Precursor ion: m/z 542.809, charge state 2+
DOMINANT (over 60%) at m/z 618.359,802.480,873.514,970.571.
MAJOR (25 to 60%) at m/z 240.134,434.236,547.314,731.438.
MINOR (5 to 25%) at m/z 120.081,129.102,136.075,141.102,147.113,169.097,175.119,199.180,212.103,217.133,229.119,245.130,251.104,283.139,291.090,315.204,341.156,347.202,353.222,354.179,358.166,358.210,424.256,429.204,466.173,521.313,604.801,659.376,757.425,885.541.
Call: [Carbamyl]-APAALALSATR (85%)
Modifications: carbamylation on the N-terminus
Calculated mass: 1083.6037 Da
Cleavages seen: 9 of 10
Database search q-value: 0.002
Organism: Trichoplusia ni
Observed mass: 1083.603 Da
Residues the ladder does not order: A9-T10
Peaks accounted for: 141.10 = internal-PA-CO, 169.10 = internal-PA, 175.12 = y1, 212.10 = b2, 240.13 = internal-PAA, 283.14 = b3, 347.20 = y3, 354.18 = b4, 424.26 = internal-PAALA, 434.24 = y4, 547.31 = y5, 618.36 = y6, 731.44 = y7, 802.48 = y8, 873.51 = y9, 970.57 = y10

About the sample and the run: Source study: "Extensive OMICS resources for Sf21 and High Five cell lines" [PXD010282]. Species listed for the study: Spodoptera frugiperda and Trichoplusia ni. The sample: strain: High Five; material: cells; extract: tryptic peptides, high pH reversed-phase prefractionated; method: MaxQuant Andromeda peak list, HCD FTMS. Enzyme: trypsin. Where isotope peaks gave a fragment's charge, it was converted to its singly charged m/z.